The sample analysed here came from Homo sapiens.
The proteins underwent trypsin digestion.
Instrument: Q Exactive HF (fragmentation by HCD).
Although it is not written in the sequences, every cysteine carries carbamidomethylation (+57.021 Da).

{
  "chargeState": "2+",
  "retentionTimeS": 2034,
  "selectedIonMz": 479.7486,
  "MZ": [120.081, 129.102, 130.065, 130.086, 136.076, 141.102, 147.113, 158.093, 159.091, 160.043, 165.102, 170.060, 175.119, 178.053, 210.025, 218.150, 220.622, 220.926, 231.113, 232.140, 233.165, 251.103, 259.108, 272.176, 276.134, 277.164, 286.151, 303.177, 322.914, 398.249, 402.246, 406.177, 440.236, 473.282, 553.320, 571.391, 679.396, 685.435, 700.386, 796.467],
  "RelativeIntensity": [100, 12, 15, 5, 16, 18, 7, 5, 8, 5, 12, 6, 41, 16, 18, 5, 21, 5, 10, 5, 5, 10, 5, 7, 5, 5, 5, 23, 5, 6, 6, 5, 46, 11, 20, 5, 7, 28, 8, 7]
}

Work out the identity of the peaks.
{"175.119": "y1", "303.177": "y2", "440.236": "y3", "553.320": "y4", "277.164": "y4²⁺", "700.386": "y5", "259.108": "b2", "406.177": "b3", "158.093": "y1-NH3", "286.151": "y2-NH3", "231.113": "a2", "120.081": "imm F"}

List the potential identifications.
1. (-17.03)-QFFLHQR - secure

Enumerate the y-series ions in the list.
y1, y2, y3, y4 and y5.

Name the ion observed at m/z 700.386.
m/z: 700.386 | Ion: y5 | Description: the last 5 residues (FLHQR), charge 1+

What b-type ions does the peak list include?
b2 and b3.